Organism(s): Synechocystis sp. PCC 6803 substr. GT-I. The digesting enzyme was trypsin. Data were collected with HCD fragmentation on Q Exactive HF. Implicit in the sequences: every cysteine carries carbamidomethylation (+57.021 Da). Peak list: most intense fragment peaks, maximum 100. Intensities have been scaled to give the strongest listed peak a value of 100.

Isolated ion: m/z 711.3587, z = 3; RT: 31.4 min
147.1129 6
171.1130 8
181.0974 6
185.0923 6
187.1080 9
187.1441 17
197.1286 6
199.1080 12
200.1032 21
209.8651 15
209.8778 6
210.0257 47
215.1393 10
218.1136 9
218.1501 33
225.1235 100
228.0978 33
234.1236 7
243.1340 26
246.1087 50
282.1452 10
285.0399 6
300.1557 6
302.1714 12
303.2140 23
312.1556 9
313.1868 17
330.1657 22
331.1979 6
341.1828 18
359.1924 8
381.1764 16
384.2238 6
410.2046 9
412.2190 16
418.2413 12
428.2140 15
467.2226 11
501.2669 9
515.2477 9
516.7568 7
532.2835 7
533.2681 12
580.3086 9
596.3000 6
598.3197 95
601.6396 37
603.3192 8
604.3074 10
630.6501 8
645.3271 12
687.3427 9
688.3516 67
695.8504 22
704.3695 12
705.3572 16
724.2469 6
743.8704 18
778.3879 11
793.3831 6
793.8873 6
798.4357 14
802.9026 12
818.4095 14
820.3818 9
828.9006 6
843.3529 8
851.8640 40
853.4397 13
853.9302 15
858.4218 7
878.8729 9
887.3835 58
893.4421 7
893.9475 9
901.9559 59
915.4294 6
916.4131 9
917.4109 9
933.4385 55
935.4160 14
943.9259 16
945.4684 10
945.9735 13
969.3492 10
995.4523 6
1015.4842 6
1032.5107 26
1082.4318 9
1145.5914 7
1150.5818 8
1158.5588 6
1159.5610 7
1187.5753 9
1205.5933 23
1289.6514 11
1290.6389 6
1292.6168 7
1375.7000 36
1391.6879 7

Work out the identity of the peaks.
147.1129 = y_1 +K, 218.1501 = y_2 +A, 501.2669 = y_5 +PAD, 598.3197 = y_6 +P, 798.4357 = y_8 +SL, 1150.5818 = y_11 +TNH, 1375.7000 = y_13 +PQ, 688.3516 = y_13^2, 802.9026 = y_15^2 +TQ, 901.9559 = y_17^2 +PT, 601.6396 = y_17^3, 945.4684 = y_18^2 +S, 630.6501 = y_18^3, 243.1340 = b_2 +(ac)-TV, 330.1657 = b_3 +S, 580.3086 = y_6-18, 1032.5107 = y_10-17, 516.7568 = y_10-17^2, 743.8704 = y_14-17^2, 893.4421 = y_17-17^2, 225.1235 = b_2-18, 312.1556 = b_3-18, 215.1393 = a_2, 302.1714 = a_3, 705.3572 = prec-18^3, 282.1452 = PTT-18 internal, 300.1557 = PTT internal, 381.1764 = PPAD internal, 428.2140 = PTTQ internal, 893.9475 = y_17-17^2 13C, 945.9735 = y_18^2 13C

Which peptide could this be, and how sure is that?
#1 (ac)-TVSPTTQPQTNHSLPPADAK, probability 99%